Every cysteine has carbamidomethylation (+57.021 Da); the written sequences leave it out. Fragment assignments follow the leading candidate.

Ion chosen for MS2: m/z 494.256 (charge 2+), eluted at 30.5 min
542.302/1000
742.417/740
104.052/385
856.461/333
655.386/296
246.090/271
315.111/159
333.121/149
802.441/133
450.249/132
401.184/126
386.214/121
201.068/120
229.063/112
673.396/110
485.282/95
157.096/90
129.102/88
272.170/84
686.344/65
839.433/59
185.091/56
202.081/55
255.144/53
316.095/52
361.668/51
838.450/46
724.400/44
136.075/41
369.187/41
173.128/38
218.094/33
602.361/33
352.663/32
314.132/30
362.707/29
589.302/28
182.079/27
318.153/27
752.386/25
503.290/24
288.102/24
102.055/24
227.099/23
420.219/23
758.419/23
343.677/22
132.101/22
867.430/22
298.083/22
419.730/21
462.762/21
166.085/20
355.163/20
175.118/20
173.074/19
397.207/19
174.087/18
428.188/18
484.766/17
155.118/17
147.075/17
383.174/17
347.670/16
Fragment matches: imm M = 104.052, int. GV-CO = 129.102, int. GV = 157.096, int. NS-CO = 174.087, y1 = 175.118, int. NS = 202.081, a2 = 218.094, b2-NH3 = 229.063, b2 = 246.090, y2-NH3 = 255.144, y2 = 272.170, b3-H2O = 315.111, b3-NH3 = 316.095, b3 = 333.121, y7-H2O^2 = 362.707, y3-NH3 = 369.187, y3 = 386.214, y8-H2O^2 = 419.730, y8-NH3^2 = 420.219, y4 = 485.282, y5 = 542.302, y6 = 655.386, y7-H2O = 724.400, y7 = 742.417, y8-H2O = 838.450, y8-NH3 = 839.433, y8 = 856.461
Candidates:
1. MNSLGVNPR (99%)
Chemical formula: C40H70N14O13S; Cleavages seen: 8 of 8; Protein's organism: Homo sapiens; Neutral mass: 986.497 Da; Residues whose order the peaks leave open: none

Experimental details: organism=Homo sapiens. Method used for fragmentation: HCD.